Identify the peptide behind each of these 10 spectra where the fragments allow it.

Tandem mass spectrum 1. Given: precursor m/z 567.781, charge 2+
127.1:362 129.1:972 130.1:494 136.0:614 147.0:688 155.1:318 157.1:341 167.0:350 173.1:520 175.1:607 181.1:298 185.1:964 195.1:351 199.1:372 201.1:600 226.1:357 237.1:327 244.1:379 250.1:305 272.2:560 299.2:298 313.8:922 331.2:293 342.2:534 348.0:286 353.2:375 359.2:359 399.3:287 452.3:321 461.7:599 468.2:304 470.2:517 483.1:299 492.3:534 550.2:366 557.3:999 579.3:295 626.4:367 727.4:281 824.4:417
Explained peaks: y1-H2O = 157.1, y1 = 175.1, a2 = 185.1, b2-H2O = 195.1, y2 = 272.2, y3 = 359.2, y8^2 = 461.7, y5 = 557.3, y6-H3PO4 = 626.4, y7-H3PO4 = 727.4, y8-H3PO4 = 824.4
Candidates, best first:
1) VLPTS(ph)PTSPR [strong]
Bonds covered: 5 of 9

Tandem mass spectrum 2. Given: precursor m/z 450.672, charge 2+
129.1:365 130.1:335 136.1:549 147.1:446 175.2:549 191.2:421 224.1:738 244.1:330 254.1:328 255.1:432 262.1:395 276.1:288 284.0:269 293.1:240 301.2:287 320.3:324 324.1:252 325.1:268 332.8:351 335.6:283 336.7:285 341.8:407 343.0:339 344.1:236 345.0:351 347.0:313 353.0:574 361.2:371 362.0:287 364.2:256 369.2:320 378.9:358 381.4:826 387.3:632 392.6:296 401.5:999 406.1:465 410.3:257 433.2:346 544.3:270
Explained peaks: Imm-Y = 136.1, y1 = 175.2, y2-H3PO4 = 244.1, y5-H3PO4^2 = 301.2, y2-H2O = 324.1, y2-NH3 = 325.1, prec-H3PO4^2 = 401.5, y4-H3PO4 = 544.3
Candidates, best first:
1) GGSGYHS(ph)R [moderate]
2) GGS(ph)GYHSR [very weak]

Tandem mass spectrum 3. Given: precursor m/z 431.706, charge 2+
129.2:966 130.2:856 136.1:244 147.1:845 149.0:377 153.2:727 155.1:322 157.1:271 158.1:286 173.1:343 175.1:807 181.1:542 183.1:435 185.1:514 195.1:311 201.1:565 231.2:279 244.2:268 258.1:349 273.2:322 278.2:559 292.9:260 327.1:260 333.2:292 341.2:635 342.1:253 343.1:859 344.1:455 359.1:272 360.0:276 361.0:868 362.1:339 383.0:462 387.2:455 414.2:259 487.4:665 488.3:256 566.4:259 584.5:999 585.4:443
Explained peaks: y1-H2O = 129.2, y1 = 147.1, b2-H3PO4 = 181.1, y5^2 = 244.2, b3-H3PO4 = 278.2, y6^2 = 292.9, y3 = 333.2, prec-H3PO4^2 = 383.0, y5 = 487.4, y5 isotope = 488.3, y6-H2O = 566.4, y6 = 584.5, y6 isotope = 585.4
Candidates, best first:
1) T(ph)PPPGSVK [very strong]
Bonds covered: 4 of 7

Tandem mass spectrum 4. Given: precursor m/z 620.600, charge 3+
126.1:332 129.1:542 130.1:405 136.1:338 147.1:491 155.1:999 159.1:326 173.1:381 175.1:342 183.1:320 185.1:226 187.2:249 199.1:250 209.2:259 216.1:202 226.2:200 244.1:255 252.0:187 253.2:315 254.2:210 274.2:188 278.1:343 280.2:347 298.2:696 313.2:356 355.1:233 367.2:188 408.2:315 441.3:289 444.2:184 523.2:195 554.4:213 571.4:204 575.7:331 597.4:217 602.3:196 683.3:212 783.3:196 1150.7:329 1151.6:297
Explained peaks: y1-H2O = 129.1, Imm-Y = 136.1, y1 = 147.1, b2-H3PO4 = 183.1, a2 = 253.2, y2 = 278.1, b3-H3PO4 = 298.2, b4-H3PO4 = 355.1, y3 = 441.3, y8-H2O^2 = 523.2, y4 = 554.4, y9^2 = 575.7, y5 = 683.3, b14-NH3^2 or b14-H2O^2 = 783.3, y9 = 1150.7, y9 isotope = 1151.6
Candidates, best first:
1) S(ph)LDGASVSENHEIYMK [moderate]
2) SLDGAS(ph)VSENHEIYMK [very weak]

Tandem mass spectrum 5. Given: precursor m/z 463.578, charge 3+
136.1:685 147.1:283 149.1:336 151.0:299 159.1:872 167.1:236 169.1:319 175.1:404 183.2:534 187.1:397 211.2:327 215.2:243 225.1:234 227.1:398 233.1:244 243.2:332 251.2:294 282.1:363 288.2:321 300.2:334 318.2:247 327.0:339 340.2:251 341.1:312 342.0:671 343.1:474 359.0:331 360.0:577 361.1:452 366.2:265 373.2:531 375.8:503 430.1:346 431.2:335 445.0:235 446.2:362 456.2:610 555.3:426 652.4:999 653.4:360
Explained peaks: a2 = 159.1, b2-H2O = 169.1, y1 = 175.1, b2 = 187.1, b4^2 = 215.2, b3 = 300.2, y3 = 373.2, y6^2 = 375.8, y5-H3PO4 = 555.3
Candidates, best first:
1) SVIEPLPVT(ph)PTR [strong]
Bonds covered: 6 of 11

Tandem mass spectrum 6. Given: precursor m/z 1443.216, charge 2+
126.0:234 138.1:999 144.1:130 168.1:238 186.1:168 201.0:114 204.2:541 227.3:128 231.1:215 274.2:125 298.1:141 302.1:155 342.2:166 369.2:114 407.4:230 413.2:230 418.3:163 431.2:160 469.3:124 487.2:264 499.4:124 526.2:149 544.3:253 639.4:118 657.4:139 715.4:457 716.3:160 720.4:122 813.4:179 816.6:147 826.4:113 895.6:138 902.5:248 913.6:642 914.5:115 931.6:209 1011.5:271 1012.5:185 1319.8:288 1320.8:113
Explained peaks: b2 = 231.1, b3-H2O = 342.2, b4-H2O = 413.2, y4 = 418.3, b4 = 431.2, y5-H3PO4 = 487.2, b5-H2O = 526.2, b5 = 544.3, b6-H2O = 639.4, b6 = 657.4, y7-H3PO4 = 715.4, y6 = 716.3, y7 = 813.4, y9-H3PO4 = 913.6, y9 = 1011.5, y13-H3PO4 = 1319.8, y13-H3PO4 isotope = 1320.8
Candidates, best first:
1) ETEALLQSIGISPEPPLVPTPMS(ph)PSSK [strong]
Bonds covered: 8 of 26

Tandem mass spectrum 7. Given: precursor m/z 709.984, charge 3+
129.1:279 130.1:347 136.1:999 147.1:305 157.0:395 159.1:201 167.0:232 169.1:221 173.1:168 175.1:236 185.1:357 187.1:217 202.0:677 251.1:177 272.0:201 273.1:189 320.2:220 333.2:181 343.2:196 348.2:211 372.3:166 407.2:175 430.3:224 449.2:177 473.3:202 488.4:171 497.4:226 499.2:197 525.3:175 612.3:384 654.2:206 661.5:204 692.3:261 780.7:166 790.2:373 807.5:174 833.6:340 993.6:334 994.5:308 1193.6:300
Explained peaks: y1-H2O = 129.1, y1-NH3 = 130.1, Imm-Y = 136.1, y1 = 147.1, Imm-W = 159.1, y2^2 = 167.0, b2-NH3 = 185.1, b2 = 202.0, y2 = 333.2, b3-NH3 = 348.2, y3 = 430.3, y8-H3PO4^2 = 497.4, y4-H3PO4 = 499.2, y5-H3PO4 = 612.3, y11-H3PO4^2 = 654.2, y5-H2O = 692.3, y14-H3PO4^2 = 790.2, y15-H3PO4^2 = 833.6, y8-H3PO4 = 993.6, y10-H3PO4 = 1193.6
Candidates, best first:
1) SNYSGSQLSLHEDLS(ph)PWK [very strong]
Bonds covered: 4 of 17

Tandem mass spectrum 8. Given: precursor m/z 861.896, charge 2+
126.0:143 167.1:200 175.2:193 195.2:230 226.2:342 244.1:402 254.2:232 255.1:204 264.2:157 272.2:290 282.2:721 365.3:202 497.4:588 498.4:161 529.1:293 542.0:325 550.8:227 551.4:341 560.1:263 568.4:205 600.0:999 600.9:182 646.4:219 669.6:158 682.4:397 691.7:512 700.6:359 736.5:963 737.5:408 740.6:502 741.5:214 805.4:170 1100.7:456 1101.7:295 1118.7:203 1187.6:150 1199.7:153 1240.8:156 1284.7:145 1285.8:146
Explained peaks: y1 = 175.2, b2-H2O = 226.2, b2 = 244.1, y2-H2O = 254.2, y2 = 272.2, y4 = 497.4, y4 isotope = 498.4, y10^2 = 551.4, y5 = 568.4, y11^2 = 600.0, y14-H3PO4^2 or y13^2 = 691.7, y7 = 736.5, y7 isotope = 737.5, y14^2 = 740.6, y8-H3PO4 = 805.4, y11-H3PO4 = 1100.7, y12-H3PO4 = 1187.6, y13-H3PO4 = 1284.7, y12 = 1285.8
Candidates, best first:
1) ENPPSPPTS(ph)PAAPQPR [strong]
Bonds covered: 9 of 15

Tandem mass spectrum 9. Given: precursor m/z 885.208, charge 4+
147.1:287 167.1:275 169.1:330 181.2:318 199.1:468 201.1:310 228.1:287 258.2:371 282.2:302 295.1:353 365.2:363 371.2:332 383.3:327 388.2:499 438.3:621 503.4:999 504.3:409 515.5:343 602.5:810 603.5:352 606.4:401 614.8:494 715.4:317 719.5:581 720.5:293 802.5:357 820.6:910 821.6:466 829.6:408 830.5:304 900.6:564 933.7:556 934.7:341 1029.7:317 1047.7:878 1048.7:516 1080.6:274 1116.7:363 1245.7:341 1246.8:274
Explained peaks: y1 = 147.1, y3 = 388.2, b4 = 438.3, y4 = 503.4, y4 isotope = 504.3, y5 = 602.5, y5 isotope = 603.5, b6 = 606.4, y6 = 715.4, b7 = 719.5, b7 isotope = 720.5, b8-H2O = 802.5, b8 = 820.6, b8 isotope = 821.6, y7 = 829.6, y8 = 900.6, b9 = 933.7, b9 isotope = 934.7, y9 = 1029.7, b10 = 1047.7, b10 isotope = 1048.7, y10 = 1116.7, b12 = 1245.7, b12 isotope = 1246.8
Candidates, best first:
1) KPVLPALTINPTIAEGPS(ph)PTSEGASEANLVDLQK [weak]
2) KPVLPALTINPTIAEGPSPTS(ph)EGASEANLVDLQK [very weak]
3) KPVLPALTINPTIAEGPSPT(ph)SEGASEANLVDLQK [very weak]

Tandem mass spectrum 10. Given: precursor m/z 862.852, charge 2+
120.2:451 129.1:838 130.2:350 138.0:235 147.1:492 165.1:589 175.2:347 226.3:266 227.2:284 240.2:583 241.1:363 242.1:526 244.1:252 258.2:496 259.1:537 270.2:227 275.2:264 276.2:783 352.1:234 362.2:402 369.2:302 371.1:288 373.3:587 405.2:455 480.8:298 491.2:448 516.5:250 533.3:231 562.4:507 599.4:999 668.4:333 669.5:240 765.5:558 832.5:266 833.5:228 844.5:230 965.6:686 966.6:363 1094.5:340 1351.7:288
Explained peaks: y1 = 175.2, b2-H2O = 258.2, b2-NH3 or y2-NH3 = 259.1, b2 or y2 = 276.2, y3 = 373.3, b3 = 405.2, y8^2 = 480.8, b4 = 533.3, y5 = 599.4, y6-H3PO4 = 668.4, y7-H3PO4 or b6 = 765.5, b7-H2O = 844.5, y9-H3PO4 = 965.6, y9-H3PO4 isotope = 966.6, y10-H3PO4 = 1094.5, y12-H3PO4 or b12-H3PO4 = 1351.7
Candidates, best first:
1) FQEQECPPS(ph)PEPTR [moderate]
2) FQEQECPPSPEPT(ph)R [very weak]
3) FQEQECPPS(ph)PETPR [very weak]

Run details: Sample: Mus musculus. Note that the instrument was Orbitrap Fusion Lumos. Fragment tolerance: 0.5 m/z.